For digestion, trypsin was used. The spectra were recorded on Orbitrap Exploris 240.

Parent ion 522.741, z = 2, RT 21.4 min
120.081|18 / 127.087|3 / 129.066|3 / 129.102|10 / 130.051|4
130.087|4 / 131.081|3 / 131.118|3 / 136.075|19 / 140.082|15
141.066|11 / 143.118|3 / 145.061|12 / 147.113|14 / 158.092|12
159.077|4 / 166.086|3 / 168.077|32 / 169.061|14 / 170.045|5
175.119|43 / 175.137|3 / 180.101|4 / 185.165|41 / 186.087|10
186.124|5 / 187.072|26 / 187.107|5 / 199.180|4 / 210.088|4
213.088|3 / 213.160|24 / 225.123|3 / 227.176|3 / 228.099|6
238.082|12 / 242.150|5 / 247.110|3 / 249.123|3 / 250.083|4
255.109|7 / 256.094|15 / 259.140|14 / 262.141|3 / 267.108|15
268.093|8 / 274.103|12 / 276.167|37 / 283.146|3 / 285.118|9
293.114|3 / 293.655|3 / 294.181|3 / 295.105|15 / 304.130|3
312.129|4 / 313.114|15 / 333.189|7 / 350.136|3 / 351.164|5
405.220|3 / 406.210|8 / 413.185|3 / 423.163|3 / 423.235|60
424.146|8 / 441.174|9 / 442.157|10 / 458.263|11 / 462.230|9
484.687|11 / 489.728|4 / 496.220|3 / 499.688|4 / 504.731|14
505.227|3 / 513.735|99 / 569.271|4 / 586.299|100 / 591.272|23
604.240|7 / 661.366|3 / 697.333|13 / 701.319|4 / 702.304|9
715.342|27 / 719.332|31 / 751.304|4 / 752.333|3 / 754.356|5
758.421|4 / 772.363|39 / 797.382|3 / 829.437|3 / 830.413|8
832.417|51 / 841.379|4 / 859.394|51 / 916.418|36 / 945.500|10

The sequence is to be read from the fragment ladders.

The uncharged mass of the precursor at m/z 522.741 (2+) is 1043.467 Da.

Here is the y series, read from the C-terminus and starting from water plus a proton (19.018):
y1 175.119: +156.101 = R
y2 276.167: +101.048 = T
y3 423.235: +147.068 = F
y4 586.299: +163.064 = Y
y5 715.342: +129.043 = E
y6 772.363: +57.021 = G
y7 859.394: +87.031 = S
y8 916.418: +57.024 = G
Gap from the last y ion to MH+: 128.06 = Q

QGSGEYFTR matches; calculated mass 1043.467 Da.

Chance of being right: 0.99
Fragment assignments: Imm-F = 120.081, Imm-Y = 136.075, int(GS) = 145.061, a2 = 158.092, int(GE-CO) = 159.077, b2-H2O = 168.077, b2-NH3 = 169.061, y1 = 175.119, b2 = 186.087, int(GE) = 187.072, int(FT) = 249.123, b3-H2O = 255.109, b3-NH3 = 256.094, y2-NH3 = 259.140, int(SGE) = 274.103, y2 = 276.167, int(EY) = 293.114, y4 2+ = 293.655, b4-H2O = 312.129, b4-NH3 = 313.114, int(GEY) = 350.136, y3-H2O = 405.220, y3-NH3 = 406.210, y3 = 423.235, b5-H2O = 441.174, b5-NH3 = 442.157, precursor-H2O 2+ = 513.735, y4-NH3 = 569.271, y4 = 586.299, b6-H2O = 604.240, y5-H2O = 697.333, y5 = 715.342, b7-H2O = 751.304, y6-H2O = 754.356, y6 = 772.363, y7-H2O = 841.379, y7 = 859.394, y8 = 916.418